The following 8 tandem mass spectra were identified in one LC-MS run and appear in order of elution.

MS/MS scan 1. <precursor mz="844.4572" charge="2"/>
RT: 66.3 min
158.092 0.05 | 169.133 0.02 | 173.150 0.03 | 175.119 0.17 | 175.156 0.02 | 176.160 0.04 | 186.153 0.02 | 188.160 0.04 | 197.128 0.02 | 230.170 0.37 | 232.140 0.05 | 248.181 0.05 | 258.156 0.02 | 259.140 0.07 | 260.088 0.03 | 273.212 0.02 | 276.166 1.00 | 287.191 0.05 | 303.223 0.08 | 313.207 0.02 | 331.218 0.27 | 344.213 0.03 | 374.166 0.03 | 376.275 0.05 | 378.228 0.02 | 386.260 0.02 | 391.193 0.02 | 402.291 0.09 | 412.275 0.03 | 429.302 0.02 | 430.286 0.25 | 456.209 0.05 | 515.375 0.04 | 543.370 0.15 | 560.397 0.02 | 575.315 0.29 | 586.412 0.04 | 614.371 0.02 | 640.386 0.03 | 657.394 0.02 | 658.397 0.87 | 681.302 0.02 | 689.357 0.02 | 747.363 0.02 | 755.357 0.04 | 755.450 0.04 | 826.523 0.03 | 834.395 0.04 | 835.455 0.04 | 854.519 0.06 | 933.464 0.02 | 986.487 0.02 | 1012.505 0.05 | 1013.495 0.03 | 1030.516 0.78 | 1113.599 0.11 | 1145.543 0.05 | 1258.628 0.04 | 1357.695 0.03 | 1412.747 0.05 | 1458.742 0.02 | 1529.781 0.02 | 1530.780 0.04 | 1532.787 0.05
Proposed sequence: (+229.16)-TVLDPVSGDLADTR
Match probability: 0.99
Alternative assignments: n/a
PTMs: a TMT 6/10/11-plex tag on the N-terminus
Theoretical neutral mass: 1686.8991 Da
Error: +0.4 ppm
Share of listed intensity explained: 87%
Taxon: Drosophila melanogaster
Annotated peaks:
158.092 0.05 y1-NH3 | 169.133 0.02 internal-PV-CO | 173.150 0.03 none | 175.119 0.17 y1 | 175.156 0.02 none | 176.160 0.04 none | 186.153 0.02 none | 188.160 0.04 none | 197.128 0.02 internal-PV | 230.170 0.37 cleaved tag | 232.140 0.05 none | 248.181 0.05 none | 258.156 0.02 y2-H2O | 259.140 0.07 y2-NH3 | 260.088 0.03 internal-SGD | 273.212 0.02 none | 276.166 1.00 y2 | 287.191 0.05 none | 303.223 0.08 a1 | 313.207 0.02 none | 331.218 0.27 b1 | 344.213 0.03 none | 374.166 0.03 y3-NH3 | 376.275 0.05 none | 378.228 0.02 none | 386.260 0.02 none | 391.193 0.02 y3 | 402.291 0.09 a2 | 412.275 0.03 b2-H2O | 429.302 0.02 none | 430.286 0.25 b2 | 456.209 0.05 internal-PVSGD | 515.375 0.04 a3 | 543.370 0.15 b3 | 560.397 0.02 none | 575.315 0.29 y5 | 586.412 0.04 none | 614.371 0.02 none | 640.386 0.03 b4-H2O | 657.394 0.02 none | 658.397 0.87 b4 | 681.302 0.02 none | 689.357 0.02 none | 747.363 0.02 y7 | 755.357 0.04 none | 755.450 0.04 b5 | 826.523 0.03 a6 | 834.395 0.04 y8 | 835.455 0.04 precursor-H2O(2+) | 854.519 0.06 b6 | 933.464 0.02 y9 | 986.487 0.02 none | 1012.505 0.05 y10-H2O | 1013.495 0.03 y10-NH3 | 1030.516 0.78 y10 | 1113.599 0.11 b9 | 1145.543 0.05 y11 | 1258.628 0.04 y12 | 1357.695 0.03 y13 | 1412.747 0.05 b12 | 1458.742 0.02 none | 1529.781 0.02 none | 1530.780 0.04 none | 1532.787 0.05 none

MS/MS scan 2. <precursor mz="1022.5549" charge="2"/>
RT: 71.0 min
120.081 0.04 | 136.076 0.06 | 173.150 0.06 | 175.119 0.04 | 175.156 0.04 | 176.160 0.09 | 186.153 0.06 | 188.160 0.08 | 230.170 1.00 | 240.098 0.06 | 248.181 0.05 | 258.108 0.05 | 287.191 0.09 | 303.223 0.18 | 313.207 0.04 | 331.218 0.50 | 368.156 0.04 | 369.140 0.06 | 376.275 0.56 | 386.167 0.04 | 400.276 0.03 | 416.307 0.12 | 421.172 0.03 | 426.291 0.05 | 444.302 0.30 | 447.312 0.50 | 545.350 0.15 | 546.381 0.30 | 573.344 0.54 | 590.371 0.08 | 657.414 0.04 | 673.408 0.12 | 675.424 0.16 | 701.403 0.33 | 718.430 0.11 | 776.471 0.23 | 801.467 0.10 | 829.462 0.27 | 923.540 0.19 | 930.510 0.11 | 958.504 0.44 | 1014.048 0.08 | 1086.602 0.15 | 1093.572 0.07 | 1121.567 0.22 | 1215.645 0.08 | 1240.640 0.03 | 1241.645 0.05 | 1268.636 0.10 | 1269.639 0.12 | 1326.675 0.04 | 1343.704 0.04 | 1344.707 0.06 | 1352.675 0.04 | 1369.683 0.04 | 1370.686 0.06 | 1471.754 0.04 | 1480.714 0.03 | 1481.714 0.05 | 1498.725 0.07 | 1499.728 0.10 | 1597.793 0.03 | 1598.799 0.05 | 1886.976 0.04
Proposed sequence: (+229.16)-TLEQQEYFTEVAK(+229.16)
Match probability: 0.99
Alternative assignments: n/a
PTMs: a TMT 6/10/11-plex tag on the N-terminus and a TMT 6/10/11-plex tag on K13
Theoretical neutral mass: 2043.0930 Da
Error: +1.1 ppm
Share of listed intensity explained: 89%
Taxon: Drosophila melanogaster
Annotated peaks:
120.081 0.04 immonium F | 136.076 0.06 immonium Y | 173.150 0.06 none | 175.119 0.04 none | 175.156 0.04 none | 176.160 0.09 none | 186.153 0.06 none | 188.160 0.08 none | 230.170 1.00 cleaved tag | 240.098 0.06 internal-EQ-H2O | 248.181 0.05 none | 258.108 0.05 internal-EQ | 287.191 0.09 none | 303.223 0.18 a1 | 313.207 0.04 none | 331.218 0.50 b1 | 368.156 0.04 internal-EQQ-H2O | 369.140 0.06 none | 376.275 0.56 y1 | 386.167 0.04 internal-EQQ | 400.276 0.03 none | 416.307 0.12 a2 | 421.172 0.03 internal-QEY | 426.291 0.05 b2-H2O | 444.302 0.30 b2 | 447.312 0.50 y2 | 545.350 0.15 a3 | 546.381 0.30 y3 | 573.344 0.54 b3 | 590.371 0.08 none | 657.414 0.04 y4-H2O | 673.408 0.12 a4 | 675.424 0.16 y4 | 701.403 0.33 b4 | 718.430 0.11 none | 776.471 0.23 y5 | 801.467 0.10 a5 | 829.462 0.27 b5 | 923.540 0.19 y6 | 930.510 0.11 a6 | 958.504 0.44 b6 | 1014.048 0.08 precursor-NH3(2+) | 1086.602 0.15 y7 | 1093.572 0.07 a7 | 1121.567 0.22 b7 | 1215.645 0.08 y8 | 1240.640 0.03 a8 | 1241.645 0.05 none | 1268.636 0.10 b8 | 1269.639 0.12 b8 13C | 1326.675 0.04 y9-NH3 | 1343.704 0.04 y9 | 1344.707 0.06 y9 13C | 1352.675 0.04 none | 1369.683 0.04 b9 | 1370.686 0.06 b9 13C | 1471.754 0.04 y10 | 1480.714 0.03 b10-H2O | 1481.714 0.05 b10-H2O 13C | 1498.725 0.07 b10 | 1499.728 0.10 b10 13C | 1597.793 0.03 b11 | 1598.799 0.05 b11 13C | 1886.976 0.04 none

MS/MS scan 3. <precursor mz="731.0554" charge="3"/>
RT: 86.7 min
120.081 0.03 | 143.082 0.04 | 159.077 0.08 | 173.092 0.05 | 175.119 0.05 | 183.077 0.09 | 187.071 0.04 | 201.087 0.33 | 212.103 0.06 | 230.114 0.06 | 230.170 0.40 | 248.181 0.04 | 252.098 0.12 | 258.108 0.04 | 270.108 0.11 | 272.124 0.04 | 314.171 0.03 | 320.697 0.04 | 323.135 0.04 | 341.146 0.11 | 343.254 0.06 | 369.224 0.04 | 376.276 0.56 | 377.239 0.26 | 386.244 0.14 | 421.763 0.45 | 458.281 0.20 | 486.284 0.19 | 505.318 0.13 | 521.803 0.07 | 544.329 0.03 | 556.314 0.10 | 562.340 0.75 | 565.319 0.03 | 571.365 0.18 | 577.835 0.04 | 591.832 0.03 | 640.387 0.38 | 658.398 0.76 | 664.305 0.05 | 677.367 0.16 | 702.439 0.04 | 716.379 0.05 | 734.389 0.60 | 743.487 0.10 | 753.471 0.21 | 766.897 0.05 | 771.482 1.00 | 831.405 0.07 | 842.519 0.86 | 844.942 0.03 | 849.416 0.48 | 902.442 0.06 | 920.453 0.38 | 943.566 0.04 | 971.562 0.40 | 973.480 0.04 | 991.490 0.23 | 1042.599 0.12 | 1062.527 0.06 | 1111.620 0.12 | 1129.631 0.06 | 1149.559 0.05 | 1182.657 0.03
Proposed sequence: (+229.16)-LDISIAEASAAADGDGEK(+229.16)
Match probability: 0.99
Alternative assignments: n/a
PTMs: a TMT 6/10/11-plex tag on the N-terminus and a TMT 6/10/11-plex tag on K18
Theoretical neutral mass: 2190.1422 Da
Error: +1.0 ppm
Share of listed intensity explained: 82%
Taxon: Drosophila melanogaster
Annotated peaks:
120.081 0.03 none | 143.082 0.04 internal-AA | 159.077 0.08 internal-AS | 173.092 0.05 internal-AE-CO | 175.119 0.05 none | 183.077 0.09 internal-AE-H2O | 187.071 0.04 internal-AD | 201.087 0.33 internal-AE | 212.103 0.06 internal-ASA-H2O | 230.114 0.06 internal-ASA | 230.170 0.40 cleaved tag | 248.181 0.04 none | 252.098 0.12 none | 258.108 0.04 internal-AAD | 270.108 0.11 none | 272.124 0.04 internal-AEA | 314.171 0.03 internal-IAE | 320.697 0.04 none | 323.135 0.04 none | 341.146 0.11 none | 343.254 0.06 b1 | 369.224 0.04 none | 376.276 0.56 y1 | 377.239 0.26 none | 386.244 0.14 none | 421.763 0.45 none | 458.281 0.20 b2 | 486.284 0.19 none | 505.318 0.13 y2 | 521.803 0.07 none | 544.329 0.03 y3-H2O | 556.314 0.10 none | 562.340 0.75 y3 | 565.319 0.03 none | 571.365 0.18 b3 | 577.835 0.04 none | 591.832 0.03 none | 640.387 0.38 b4-H2O | 658.398 0.76 b4 | 664.305 0.05 none | 677.367 0.16 y4 | 702.439 0.04 none | 716.379 0.05 y5-H2O | 734.389 0.60 y5 | 743.487 0.10 a5 | 753.471 0.21 b5-H2O | 766.897 0.05 none | 771.482 1.00 b5 | 831.405 0.07 y6-H2O | 842.519 0.86 b6 | 844.942 0.03 none | 849.416 0.48 y6 | 902.442 0.06 y7-H2O | 920.453 0.38 y7 | 943.566 0.04 a7 | 971.562 0.40 b7 | 973.480 0.04 y8-H2O | 991.490 0.23 y8 | 1042.599 0.12 b8 | 1062.527 0.06 y9 | 1111.620 0.12 b9-H2O | 1129.631 0.06 b9 | 1149.559 0.05 y10 | 1182.657 0.03 b10-H2O

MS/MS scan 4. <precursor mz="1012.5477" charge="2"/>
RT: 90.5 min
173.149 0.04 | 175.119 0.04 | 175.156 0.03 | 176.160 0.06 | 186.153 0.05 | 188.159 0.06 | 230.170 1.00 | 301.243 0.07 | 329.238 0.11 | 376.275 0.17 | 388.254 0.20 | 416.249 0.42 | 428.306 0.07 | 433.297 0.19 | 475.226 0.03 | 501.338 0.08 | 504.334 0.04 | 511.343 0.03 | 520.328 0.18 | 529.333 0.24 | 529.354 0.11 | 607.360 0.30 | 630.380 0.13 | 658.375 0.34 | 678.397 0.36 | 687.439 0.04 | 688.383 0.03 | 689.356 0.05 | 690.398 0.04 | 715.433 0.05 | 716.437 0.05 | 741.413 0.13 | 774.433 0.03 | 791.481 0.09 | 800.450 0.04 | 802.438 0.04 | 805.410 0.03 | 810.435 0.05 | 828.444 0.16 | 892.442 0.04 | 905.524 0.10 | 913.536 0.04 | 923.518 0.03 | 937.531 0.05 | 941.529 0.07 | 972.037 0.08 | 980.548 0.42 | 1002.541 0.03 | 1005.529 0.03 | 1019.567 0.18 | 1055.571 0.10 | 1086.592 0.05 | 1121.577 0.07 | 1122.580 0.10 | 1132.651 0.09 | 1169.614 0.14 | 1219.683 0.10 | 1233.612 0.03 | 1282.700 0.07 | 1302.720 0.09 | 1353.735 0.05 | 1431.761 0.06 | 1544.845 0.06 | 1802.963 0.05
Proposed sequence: (+229.16)-WLEM(+15.99)SINNIASSGK(+229.16)
Match probability: 0.99
Alternative assignments: n/a
PTMs: a TMT 6/10/11-plex tag on the N-terminus, oxidation on M4 and a TMT 6/10/11-plex tag on K14
Theoretical neutral mass: 2023.0814 Da
Error: -0.3 ppm
Share of listed intensity explained: 78%
Taxon: Drosophila melanogaster
Annotated peaks:
173.149 0.04 none | 175.119 0.04 none | 175.156 0.03 none | 176.160 0.06 none | 186.153 0.05 none | 188.159 0.06 none | 230.170 1.00 cleaved tag | 301.243 0.07 none | 329.238 0.11 none | 376.275 0.17 y1 | 388.254 0.20 a1 | 416.249 0.42 b1 | 428.306 0.07 none | 433.297 0.19 y2 | 475.226 0.03 none | 501.338 0.08 a2 | 504.334 0.04 none | 511.343 0.03 none | 520.328 0.18 y3 | 529.333 0.24 b2 | 529.354 0.11 none | 607.360 0.30 y4 | 630.380 0.13 a3 | 658.375 0.34 b3 | 678.397 0.36 y5 | 687.439 0.04 none | 688.383 0.03 none | 689.356 0.05 none | 690.398 0.04 none | 715.433 0.05 none | 716.437 0.05 none | 741.413 0.13 b4-CH4SO | 774.433 0.03 none | 791.481 0.09 y6 | 800.450 0.04 none | 802.438 0.04 none | 805.410 0.03 b4 | 810.435 0.05 none | 828.444 0.16 b5-CH4SO | 892.442 0.04 b5 | 905.524 0.10 y7 | 913.536 0.04 none | 923.518 0.03 none | 937.531 0.05 none | 941.529 0.07 b6-CH4SO | 972.037 0.08 none | 980.548 0.42 precursor-CH4SO(2+) | 1002.541 0.03 y8-NH3 | 1005.529 0.03 b6 | 1019.567 0.18 y8 | 1055.571 0.10 b7-CH4SO | 1086.592 0.05 none | 1121.577 0.07 none | 1122.580 0.10 none | 1132.651 0.09 y9 | 1169.614 0.14 b8-CH4SO | 1219.683 0.10 y10 | 1233.612 0.03 b8 | 1282.700 0.07 b9-CH4SO | 1302.720 0.09 y11-CH4SO | 1353.735 0.05 b10-CH4SO | 1431.761 0.06 y12-CH4SO | 1544.845 0.06 y13-CH4SO | 1802.963 0.05 none
Probable co-eluting peptide: (+229.16)-VVTWWPNGYGEQK(+229.16)/2 at m/z 1011.54, with b2 428.306, y2 504.334, b3 529.354, y4 690.398, b4 715.433, y8 1121.577

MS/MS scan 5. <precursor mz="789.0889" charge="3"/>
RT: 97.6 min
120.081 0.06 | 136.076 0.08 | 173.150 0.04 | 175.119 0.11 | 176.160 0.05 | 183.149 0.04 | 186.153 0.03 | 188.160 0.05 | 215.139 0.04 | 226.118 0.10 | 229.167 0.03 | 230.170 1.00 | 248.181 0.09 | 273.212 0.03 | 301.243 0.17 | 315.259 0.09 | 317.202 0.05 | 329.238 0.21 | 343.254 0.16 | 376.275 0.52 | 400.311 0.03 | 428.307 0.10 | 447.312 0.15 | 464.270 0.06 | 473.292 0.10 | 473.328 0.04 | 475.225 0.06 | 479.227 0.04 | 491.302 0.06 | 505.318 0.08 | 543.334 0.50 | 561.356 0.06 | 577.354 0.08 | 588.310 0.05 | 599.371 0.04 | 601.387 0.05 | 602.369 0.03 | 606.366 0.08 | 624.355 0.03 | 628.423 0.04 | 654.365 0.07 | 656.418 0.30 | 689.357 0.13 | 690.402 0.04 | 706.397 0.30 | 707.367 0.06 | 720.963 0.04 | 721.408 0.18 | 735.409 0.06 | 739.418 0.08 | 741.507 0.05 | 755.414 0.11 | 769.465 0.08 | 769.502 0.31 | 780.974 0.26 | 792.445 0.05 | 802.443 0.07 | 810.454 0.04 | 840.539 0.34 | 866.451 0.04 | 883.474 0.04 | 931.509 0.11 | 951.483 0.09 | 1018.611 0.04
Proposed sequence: (+229.16)-SFIEPQLEQLSEETEK(+229.16)
Match probability: 0.99
Alternative assignments: n/a
PTMs: a TMT 6/10/11-plex tag on the N-terminus and a TMT 6/10/11-plex tag on K16
Theoretical neutral mass: 2364.2466 Da
Error: -0.7 ppm
Share of listed intensity explained: 33%
Annotated peaks:
120.081 0.06 immonium F | 136.076 0.08 none | 173.150 0.04 none | 175.119 0.11 none | 176.160 0.05 none | 183.149 0.04 none | 186.153 0.03 none | 188.160 0.05 none | 215.139 0.04 none | 226.118 0.10 none | 229.167 0.03 none | 230.170 1.00 cleaved tag | 248.181 0.09 none | 273.212 0.03 none | 301.243 0.17 none | 315.259 0.09 none | 317.202 0.05 b1 | 329.238 0.21 none | 343.254 0.16 none | 376.275 0.52 y1 | 400.311 0.03 none | 428.307 0.10 none | 447.312 0.15 none | 464.270 0.06 b2 | 473.292 0.10 none | 473.328 0.04 none | 475.225 0.06 none | 479.227 0.04 none | 491.302 0.06 none | 505.318 0.08 y2 | 543.334 0.50 none | 561.356 0.06 none | 577.354 0.08 b3 | 588.310 0.05 none | 599.371 0.04 none | 601.387 0.05 none | 602.369 0.03 none | 606.366 0.08 y3 | 624.355 0.03 none | 628.423 0.04 none | 654.365 0.07 none | 656.418 0.30 none | 689.357 0.13 none | 690.402 0.04 none | 706.397 0.30 b4 | 707.367 0.06 none | 720.963 0.04 none | 721.408 0.18 none | 735.409 0.06 y4 | 739.418 0.08 none | 741.507 0.05 none | 755.414 0.11 none | 769.465 0.08 none | 769.502 0.31 none | 780.974 0.26 none | 792.445 0.05 none | 802.443 0.07 none | 810.454 0.04 none | 840.539 0.34 none | 866.451 0.04 none | 883.474 0.04 none | 931.509 0.11 b6 | 951.483 0.09 y6 | 1018.611 0.04 none

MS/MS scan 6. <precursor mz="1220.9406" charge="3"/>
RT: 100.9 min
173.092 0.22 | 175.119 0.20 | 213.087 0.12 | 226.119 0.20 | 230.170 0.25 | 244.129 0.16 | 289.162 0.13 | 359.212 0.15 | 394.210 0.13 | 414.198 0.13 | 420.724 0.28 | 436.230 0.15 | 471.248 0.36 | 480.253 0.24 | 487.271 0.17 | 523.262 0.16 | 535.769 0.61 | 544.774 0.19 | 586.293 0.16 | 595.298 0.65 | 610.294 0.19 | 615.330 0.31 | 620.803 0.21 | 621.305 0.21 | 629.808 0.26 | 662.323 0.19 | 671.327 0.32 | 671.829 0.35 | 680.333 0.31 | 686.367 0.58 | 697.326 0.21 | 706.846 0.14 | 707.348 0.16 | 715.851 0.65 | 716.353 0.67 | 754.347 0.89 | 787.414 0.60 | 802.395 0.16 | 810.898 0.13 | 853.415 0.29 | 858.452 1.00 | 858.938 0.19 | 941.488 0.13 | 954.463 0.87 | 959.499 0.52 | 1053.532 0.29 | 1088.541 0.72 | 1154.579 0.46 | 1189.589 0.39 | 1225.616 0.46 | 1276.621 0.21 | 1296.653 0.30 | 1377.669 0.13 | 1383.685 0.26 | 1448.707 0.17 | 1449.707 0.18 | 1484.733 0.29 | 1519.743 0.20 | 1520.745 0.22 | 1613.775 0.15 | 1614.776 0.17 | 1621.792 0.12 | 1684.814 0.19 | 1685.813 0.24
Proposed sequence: (+229.16)-EQQATATETSTAATIATAAETSAATVTVGSSSFGGR
Match probability: 0.99
Alternative assignments: n/a
PTMs: a TMT 6/10/11-plex tag on the N-terminus
Theoretical neutral mass: 3659.7965 Da
Error: +0.9 ppm
Share of listed intensity explained: 64%
Taxon: Drosophila melanogaster
Annotated peaks:
173.092 0.22 internal-AT | 175.119 0.20 y1 | 213.087 0.12 none | 226.119 0.20 internal-ATA-H2O | 230.170 0.25 cleaved tag | 244.129 0.16 internal-ATA | 289.162 0.13 y3 | 359.212 0.15 b1 | 394.210 0.13 none | 414.198 0.13 none | 420.724 0.28 none | 436.230 0.15 y4 | 471.248 0.36 none | 480.253 0.24 none | 487.271 0.17 b2 | 523.262 0.16 y5 | 535.769 0.61 none | 544.774 0.19 none | 586.293 0.16 none | 595.298 0.65 none | 610.294 0.19 y6 | 615.330 0.31 b3 | 620.803 0.21 none | 621.305 0.21 none | 629.808 0.26 none | 662.323 0.19 none | 671.327 0.32 none | 671.829 0.35 none | 680.333 0.31 none | 686.367 0.58 b4 | 697.326 0.21 y7 | 706.846 0.14 none | 707.348 0.16 none | 715.851 0.65 none | 716.353 0.67 none | 754.347 0.89 y8 | 787.414 0.60 b5 | 802.395 0.16 none | 810.898 0.13 none | 853.415 0.29 y9 | 858.452 1.00 b6 | 858.938 0.19 none | 941.488 0.13 b7-H2O | 954.463 0.87 y10 | 959.499 0.52 b7 | 1053.532 0.29 y11 | 1088.541 0.72 b8 | 1154.579 0.46 y12 | 1189.589 0.39 b9 | 1225.616 0.46 y13 | 1276.621 0.21 b10 | 1296.653 0.30 y14 | 1377.669 0.13 b11 | 1383.685 0.26 y15 | 1448.707 0.17 b12 | 1449.707 0.18 b12 13C | 1484.733 0.29 y16 | 1519.743 0.20 b13 | 1520.745 0.22 b13 13C | 1613.775 0.15 y17 | 1614.776 0.17 y17 13C | 1621.792 0.12 none | 1684.814 0.19 y18 | 1685.813 0.24 y18 13C

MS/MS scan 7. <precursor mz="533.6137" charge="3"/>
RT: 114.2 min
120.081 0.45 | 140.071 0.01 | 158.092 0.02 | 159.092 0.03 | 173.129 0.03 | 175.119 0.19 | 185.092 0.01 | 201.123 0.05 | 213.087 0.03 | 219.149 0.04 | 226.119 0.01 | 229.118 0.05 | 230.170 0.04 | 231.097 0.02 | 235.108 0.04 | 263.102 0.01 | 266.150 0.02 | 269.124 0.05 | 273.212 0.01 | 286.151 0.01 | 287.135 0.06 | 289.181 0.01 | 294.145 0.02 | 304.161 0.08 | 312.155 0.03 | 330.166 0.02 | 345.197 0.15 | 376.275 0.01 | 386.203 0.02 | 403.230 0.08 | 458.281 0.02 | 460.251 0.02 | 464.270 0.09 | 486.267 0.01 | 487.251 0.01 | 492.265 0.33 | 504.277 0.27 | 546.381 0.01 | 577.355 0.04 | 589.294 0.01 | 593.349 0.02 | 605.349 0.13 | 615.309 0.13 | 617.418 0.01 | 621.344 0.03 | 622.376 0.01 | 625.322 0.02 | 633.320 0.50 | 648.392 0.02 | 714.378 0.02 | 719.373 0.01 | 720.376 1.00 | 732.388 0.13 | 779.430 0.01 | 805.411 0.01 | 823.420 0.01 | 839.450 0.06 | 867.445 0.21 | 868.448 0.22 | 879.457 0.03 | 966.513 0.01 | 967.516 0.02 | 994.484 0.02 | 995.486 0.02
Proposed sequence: (+229.16)-DFIDFVETVER
Match probability: 0.99
Alternative assignments: n/a
PTMs: a TMT 6/10/11-plex tag on the N-terminus
Theoretical neutral mass: 1597.8191 Da
Error: +0.1 ppm
Share of listed intensity explained: 91%
Taxon: Drosophila melanogaster
Annotated peaks:
120.081 0.45 immonium F | 140.071 0.01 none | 158.092 0.02 y1-NH3 | 159.092 0.03 none | 173.129 0.03 internal-TV-CO | 175.119 0.19 y1 | 185.092 0.01 none | 201.123 0.05 internal-TV | 213.087 0.03 internal-ET-H2O | 219.149 0.04 none | 226.119 0.01 none | 229.118 0.05 internal-ID | 230.170 0.04 cleaved tag | 231.097 0.02 internal-ET | 235.108 0.04 internal-DF-CO | 263.102 0.01 internal-DF | 266.150 0.02 none | 269.124 0.05 none | 273.212 0.01 none | 286.151 0.01 y2-H2O | 287.135 0.06 y2-NH3 | 289.181 0.01 none | 294.145 0.02 none | 304.161 0.08 y2 | 312.155 0.03 internal-VET-H2O | 330.166 0.02 internal-VET | 345.197 0.15 b1 | 376.275 0.01 none | 386.203 0.02 y3-NH3 | 403.230 0.08 y3 | 458.281 0.02 none | 460.251 0.02 none | 464.270 0.09 a2 | 486.267 0.01 y4-H2O | 487.251 0.01 y4-NH3 | 492.265 0.33 b2 | 504.277 0.27 y4 | 546.381 0.01 none | 577.355 0.04 a3 | 589.294 0.01 none | 593.349 0.02 none | 605.349 0.13 b3 | 615.309 0.13 y5-H2O | 617.418 0.01 none | 621.344 0.03 none | 622.376 0.01 none | 625.322 0.02 none | 633.320 0.50 y5 | 648.392 0.02 none | 714.378 0.02 y6-H2O | 719.373 0.01 none | 720.376 1.00 b4 | 732.388 0.13 y6 | 779.430 0.01 none | 805.411 0.01 none | 823.420 0.01 none | 839.450 0.06 a5 | 867.445 0.21 b5 | 868.448 0.22 b5 13C | 879.457 0.03 y7 | 966.513 0.01 b6 | 967.516 0.02 none | 994.484 0.02 y8 | 995.486 0.02 y8 13C

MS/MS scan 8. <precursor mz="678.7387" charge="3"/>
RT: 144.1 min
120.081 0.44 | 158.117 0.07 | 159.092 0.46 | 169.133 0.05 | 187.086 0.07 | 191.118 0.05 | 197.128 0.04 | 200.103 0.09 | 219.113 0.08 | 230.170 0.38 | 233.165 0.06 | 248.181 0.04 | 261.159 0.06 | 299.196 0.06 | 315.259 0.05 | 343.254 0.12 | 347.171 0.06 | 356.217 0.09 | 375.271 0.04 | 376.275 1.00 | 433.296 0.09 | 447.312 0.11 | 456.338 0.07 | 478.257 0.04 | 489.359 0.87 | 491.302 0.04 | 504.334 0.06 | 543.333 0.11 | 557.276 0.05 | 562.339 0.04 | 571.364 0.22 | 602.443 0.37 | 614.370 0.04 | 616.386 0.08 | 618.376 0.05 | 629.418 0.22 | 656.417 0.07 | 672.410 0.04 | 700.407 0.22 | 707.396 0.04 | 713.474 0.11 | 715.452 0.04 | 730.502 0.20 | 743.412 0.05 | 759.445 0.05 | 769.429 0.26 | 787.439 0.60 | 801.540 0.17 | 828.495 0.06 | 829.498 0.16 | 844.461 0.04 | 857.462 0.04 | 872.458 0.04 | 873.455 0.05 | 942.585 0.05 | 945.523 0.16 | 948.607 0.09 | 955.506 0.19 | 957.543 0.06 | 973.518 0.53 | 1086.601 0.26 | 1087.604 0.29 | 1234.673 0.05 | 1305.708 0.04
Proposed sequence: (+229.16)-IIDESWLFAQLIK(+229.16)
Match probability: 0.99
Alternative assignments: n/a
PTMs: a TMT 6/10/11-plex tag on the N-terminus and a TMT 6/10/11-plex tag on K13
Theoretical neutral mass: 2033.1967 Da
Error: -1.2 ppm
Share of listed intensity explained: 77%
Taxon: Drosophila melanogaster
Annotated peaks:
120.081 0.44 immonium F | 158.117 0.07 none | 159.092 0.46 immonium W | 169.133 0.05 none | 187.086 0.07 none | 191.118 0.05 internal-FA-CO | 197.128 0.04 none | 200.103 0.09 internal-AQ | 219.113 0.08 internal-FA | 230.170 0.38 cleaved tag | 233.165 0.06 internal-LF-CO | 248.181 0.04 none | 261.159 0.06 internal-LF | 299.196 0.06 none | 315.259 0.05 a1 | 343.254 0.12 b1 | 347.171 0.06 internal-FAQ | 356.217 0.09 none | 375.271 0.04 none | 376.275 1.00 y1 | 433.296 0.09 none | 447.312 0.11 none | 456.338 0.07 b2 | 478.257 0.04 none | 489.359 0.87 y2 | 491.302 0.04 none | 504.334 0.06 none | 543.333 0.11 none | 557.276 0.05 none | 562.339 0.04 none | 571.364 0.22 b3 | 602.443 0.37 y3 | 614.370 0.04 none | 616.386 0.08 none | 618.376 0.05 none | 629.418 0.22 none | 656.417 0.07 none | 672.410 0.04 a4 | 700.407 0.22 b4 | 707.396 0.04 none | 713.474 0.11 y4-NH3 | 715.452 0.04 none | 730.502 0.20 y4 | 743.412 0.05 none | 759.445 0.05 a5 | 769.429 0.26 b5-H2O | 787.439 0.60 b5 | 801.540 0.17 y5 | 828.495 0.06 none | 829.498 0.16 none | 844.461 0.04 none | 857.462 0.04 none | 872.458 0.04 none | 873.455 0.05 none | 942.585 0.05 none | 945.523 0.16 a6 | 948.607 0.09 y6 | 955.506 0.19 b6-H2O | 957.543 0.06 none | 973.518 0.53 b6 | 1086.601 0.26 b7 | 1087.604 0.29 b7 13C | 1234.673 0.05 none | 1305.708 0.04 none

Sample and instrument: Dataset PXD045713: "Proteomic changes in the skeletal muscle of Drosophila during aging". The sample was taken from Drosophila melanogaster. The sample: run type: fraction series; strain: w1118; material: thorax (skeletal muscle), male; mixed conditions: age 1 week and 8 weeks; fraction: 11. Digestion of the proteins employed trypsin. Instrument: Orbitrap Fusion (fragmentation by HCD).